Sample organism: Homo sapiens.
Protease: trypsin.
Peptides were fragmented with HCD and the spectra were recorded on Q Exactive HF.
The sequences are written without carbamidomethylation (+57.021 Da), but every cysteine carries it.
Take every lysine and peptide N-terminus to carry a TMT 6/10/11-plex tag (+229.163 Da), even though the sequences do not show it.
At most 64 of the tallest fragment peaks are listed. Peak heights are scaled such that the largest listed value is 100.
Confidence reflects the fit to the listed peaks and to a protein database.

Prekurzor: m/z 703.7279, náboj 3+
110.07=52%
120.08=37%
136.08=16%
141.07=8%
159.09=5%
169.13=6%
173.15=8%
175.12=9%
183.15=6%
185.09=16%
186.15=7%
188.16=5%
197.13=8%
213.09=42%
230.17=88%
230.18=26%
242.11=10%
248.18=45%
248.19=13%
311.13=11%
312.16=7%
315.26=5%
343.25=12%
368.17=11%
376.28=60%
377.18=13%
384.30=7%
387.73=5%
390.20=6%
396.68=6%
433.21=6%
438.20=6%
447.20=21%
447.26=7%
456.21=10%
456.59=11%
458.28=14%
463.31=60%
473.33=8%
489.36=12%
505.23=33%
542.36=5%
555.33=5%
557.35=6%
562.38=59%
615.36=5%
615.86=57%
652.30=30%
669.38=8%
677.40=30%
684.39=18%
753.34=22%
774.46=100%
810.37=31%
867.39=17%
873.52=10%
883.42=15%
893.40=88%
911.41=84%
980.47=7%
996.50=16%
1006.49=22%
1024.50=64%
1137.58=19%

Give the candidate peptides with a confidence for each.
- CDFTGTLIVVPDVSK, 0.99

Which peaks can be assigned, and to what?
| m/z | ion |
|---|---|
| 120.08 | imm F |
| 169.13 | internal VP-CO |
| 185.09 | internal PD-CO |
| 197.13 | internal VP |
| 213.09 | internal PD |
| 230.17 | cleaved tag |
| 312.16 | internal VPD |
| 376.28 | y1 |
| 387.73 | y5++ |
| 390.20 | b1 |
| 463.31 | y2 |
| 505.23 | b2 |
| 562.38 | y3 |
| 652.30 | b3 |
| 677.40 | y4 |
| 753.34 | b4 |
| 774.46 | y5 |
| 810.37 | b5 |
| 873.52 | y6 |
| 883.42 | a6 |
| 893.40 | b6-H2O |
| 911.41 | b6 |
| 996.50 | a7 |
| 1006.49 | b7-H2O |
| 1024.50 | b7 |
| 1137.58 | b8 |

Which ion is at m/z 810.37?
The ion observed at m/z 810.37 is b5. It represents the first 5 residues (CDFTG), charge 1+.

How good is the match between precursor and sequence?
With a calculated m/z of 703.7271, the error comes to +1.2 ppm.

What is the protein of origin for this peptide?
DNA replication licensing factor MCM6 (MCM6, Q14566), residues 242 to 256.

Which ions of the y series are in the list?
y1, y2, y3, y4, y5 and y6.